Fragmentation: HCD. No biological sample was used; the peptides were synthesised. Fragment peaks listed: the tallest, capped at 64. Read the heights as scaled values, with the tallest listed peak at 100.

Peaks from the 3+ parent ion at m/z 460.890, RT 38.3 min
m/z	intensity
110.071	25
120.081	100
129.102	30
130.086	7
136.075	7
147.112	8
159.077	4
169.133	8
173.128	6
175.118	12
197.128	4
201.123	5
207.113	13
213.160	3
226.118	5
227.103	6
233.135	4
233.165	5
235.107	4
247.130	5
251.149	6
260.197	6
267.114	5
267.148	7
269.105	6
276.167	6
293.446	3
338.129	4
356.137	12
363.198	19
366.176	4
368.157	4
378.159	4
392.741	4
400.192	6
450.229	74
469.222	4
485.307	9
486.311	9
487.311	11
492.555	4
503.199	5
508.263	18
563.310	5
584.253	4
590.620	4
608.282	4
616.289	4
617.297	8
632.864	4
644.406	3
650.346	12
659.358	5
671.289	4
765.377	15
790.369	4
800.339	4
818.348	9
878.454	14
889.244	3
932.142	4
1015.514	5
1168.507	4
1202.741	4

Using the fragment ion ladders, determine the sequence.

The precursor's neutral mass is 1379.648 Da, given m/z 460.890 and charge 3+.

From a start of water plus a proton (19.018), the y ions read from the C-terminal end:
y1 175.118: +156.100 = R
y2 276.167: +101.049 = T
y3 363.198: +87.031 = S
y4 450.229: +87.031 = S
y5 563.310: +113.081 = L/I
y6 650.346: +87.036 = S
y7 765.377: +115.031 = D
y8 878.454: +113.077 = L/I
y9 1015.514: +137.060 = H
MH+ minus the last y ion: 365.14 = an unread stretch

b series, read from the N-terminus, beginning at a proton (1.007):
b2 235.107: +234.100 = a gap consistent with A + Y, or F + S, or H + P
b4 503.199: +268.092 = a gap consistent with H + M
b5 616.289: +113.090 = L/I
b7 818.348: +202.059 = a gap consistent with A + M, or D + S

Across the two ladders, b 235.107 to the complement of y 1015.514: 131.04 = M

Combined: [234.100]MHLDSLSSTR. These steps give only the mass of each gap. Leu and Ile weigh the same, so both are written L.

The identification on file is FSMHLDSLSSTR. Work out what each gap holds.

- FS: calculated 234.100, observed 234.100
The whole peptide comes to 1379.650 Da, against 1379.648 measured.

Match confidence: high
Peak annotations: y1 +R (175.118), y2 +T (276.167), y3 +S (363.198), y4 +S (450.229), y5 +L (563.310), y6 +S (650.346), y7 +D (765.377), y8 +L (878.454), y9 +H (1015.514), y9²⁺ (508.263), y11²⁺ +SM (617.297), b2 +FS (235.107), b4 +MH (503.199), b5 +L (616.289), b7 +DS (818.348), b7-H2O (800.339), a2 (207.113), SL-CO internal (173.128), SL internal (201.123), HL internal (251.149), MH internal (269.105), SMH-H2O internal (338.129), SMH internal (356.137), HLD internal (366.176), SMHL internal (469.222), H immonium (110.071), F immonium (120.081)